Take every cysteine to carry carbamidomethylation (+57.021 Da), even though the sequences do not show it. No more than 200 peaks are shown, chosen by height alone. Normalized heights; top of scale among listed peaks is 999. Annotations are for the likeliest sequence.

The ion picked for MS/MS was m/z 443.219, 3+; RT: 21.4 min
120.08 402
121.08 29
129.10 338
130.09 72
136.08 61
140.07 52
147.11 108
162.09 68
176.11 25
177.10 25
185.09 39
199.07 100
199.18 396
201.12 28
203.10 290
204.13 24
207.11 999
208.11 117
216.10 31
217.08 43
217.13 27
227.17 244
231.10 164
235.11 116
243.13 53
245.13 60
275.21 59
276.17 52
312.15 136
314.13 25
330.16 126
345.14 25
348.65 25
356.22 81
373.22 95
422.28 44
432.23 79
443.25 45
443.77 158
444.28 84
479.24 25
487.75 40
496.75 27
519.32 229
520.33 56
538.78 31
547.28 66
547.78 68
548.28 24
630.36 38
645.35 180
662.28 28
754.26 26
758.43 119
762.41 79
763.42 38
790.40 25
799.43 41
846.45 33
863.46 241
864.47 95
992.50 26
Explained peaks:
147.11,y1 +K
275.21,y2 +K
422.28,y3 +F
519.32,y4 +P
762.41,y6 +NE
863.46,y7 +T
432.23,y7(2+)
992.50,y8 +E
496.75,y8(2+)
547.28,y9(2+) +T
235.11,b2 +SF
129.10,y1-H2O
130.09,y1-NH3
630.36,y5-H2O
487.75,y8-H2O(2+)
662.28,b6-H2O
207.11,a2
203.10,int(TE-CO)
216.10,int(TN)
217.13,int(PF-CO)
231.10,int(TE)
245.13,int(PF)
276.17,int(FK)
345.14,int(ETN)
373.22,int(PFK)
120.08,imm. F
121.08,imm. F 13C
208.11,a2 13C
520.33,y4 13C
547.78,y9(2+) 13C
548.28,y9(2+) 13C2
763.42,y6 13C
864.47,y7 13C
Interpretation: SFTETNEPFKK (high, 90%)
PTMs: none; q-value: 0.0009; Protein match: Serine hydroxymethyltransferase (mel-32, P50432); Position in protein: 473-483

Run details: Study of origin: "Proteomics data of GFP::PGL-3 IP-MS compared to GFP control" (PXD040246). The biological material was derived from Caenorhabditis elegans. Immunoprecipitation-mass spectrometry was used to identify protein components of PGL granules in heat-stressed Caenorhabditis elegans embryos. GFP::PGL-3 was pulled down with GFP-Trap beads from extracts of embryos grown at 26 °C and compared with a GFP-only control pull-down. Sample details: material: embryos; treatment: heat stress (26 °C); extract: GFP-Trap immunoprecipitation. Digestion enzyme: trypsin. Instrument: Orbitrap Exploris 480, HCD.